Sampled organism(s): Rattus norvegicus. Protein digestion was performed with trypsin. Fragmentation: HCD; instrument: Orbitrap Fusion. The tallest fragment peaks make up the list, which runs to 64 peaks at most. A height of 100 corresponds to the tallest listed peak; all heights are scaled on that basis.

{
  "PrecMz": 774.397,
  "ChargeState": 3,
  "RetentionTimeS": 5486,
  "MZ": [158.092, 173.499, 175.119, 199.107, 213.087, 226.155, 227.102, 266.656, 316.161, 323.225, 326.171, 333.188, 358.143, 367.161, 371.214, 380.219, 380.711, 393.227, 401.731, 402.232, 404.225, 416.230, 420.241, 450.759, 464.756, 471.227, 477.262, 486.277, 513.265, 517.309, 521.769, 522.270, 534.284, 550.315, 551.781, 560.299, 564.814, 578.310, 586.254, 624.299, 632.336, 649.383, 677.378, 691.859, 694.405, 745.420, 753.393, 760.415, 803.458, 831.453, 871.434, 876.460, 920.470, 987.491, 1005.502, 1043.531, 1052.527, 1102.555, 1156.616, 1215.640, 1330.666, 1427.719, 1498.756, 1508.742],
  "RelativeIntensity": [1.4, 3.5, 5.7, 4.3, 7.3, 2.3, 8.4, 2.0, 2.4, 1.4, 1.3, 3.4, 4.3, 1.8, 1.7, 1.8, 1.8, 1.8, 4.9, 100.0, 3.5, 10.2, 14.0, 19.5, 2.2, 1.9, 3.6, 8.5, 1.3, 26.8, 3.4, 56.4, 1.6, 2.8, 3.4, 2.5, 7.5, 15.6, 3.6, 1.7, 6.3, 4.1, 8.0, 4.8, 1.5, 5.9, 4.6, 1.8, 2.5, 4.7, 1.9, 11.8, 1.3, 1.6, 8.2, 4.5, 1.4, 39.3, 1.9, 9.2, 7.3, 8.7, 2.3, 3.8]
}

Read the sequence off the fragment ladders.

Precursor at m/z 774.397 and 3+, hence neutral mass 2320.169 Da.

y ions in order from the C-terminus, measured from water plus a proton (19.018):
y1 175.119: +156.101 = R
y3 333.188: +158.069 = perhaps A + S, or G + T (order unknown)
y4 404.225: +71.037 = A
y5 517.309: +113.084 = L/I
y6 632.336: +115.027 = D
y7 745.420: +113.084 = L/I
y8 876.460: +131.040 = M
y9 1005.502: +129.042 = E
y10 1102.555: +97.053 = P
y11 1215.640: +113.085 = L/I
y12 1330.666: +115.026 = D
y13 1427.719: +97.053 = P
y14 1498.756: +71.037 = A
From the final y ion to the full peptide (MH+): 822.42 = a gap, left open

Combined: <822.42>APDLPEMLDLA<158.069>R. These steps give only the mass of each gap. L stands for leucine or isoleucine, which have the same mass.

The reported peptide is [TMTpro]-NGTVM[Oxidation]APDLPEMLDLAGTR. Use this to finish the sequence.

822.42 Da is [TMTpro]-NGTVM[Oxidation], whose residues add up to 822.423.
158.069 Da is GT, whose residues add up to 158.069.
Its calculated mass is 2320.173 Da, and the precursor gives 2320.169.

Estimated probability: 0.99
What each peak is: 158.092 y1-NH3, 175.119 y1, 316.161 y3-NH3, 326.171 int PDL, 333.188 y3, 358.143 int PEM, 404.225 y4, 471.227 int LPEM, 517.309 y5, 551.781 y10^2, 560.299 b3-NH3, 586.254 int PEMLD, 632.336 y6, 745.420 y7, 876.460 y8, 987.491 y9-H2O, 1005.502 y9, 1102.555 y10, 1215.640 y11, 1330.666 y12, 1427.719 y13, 1498.756 y14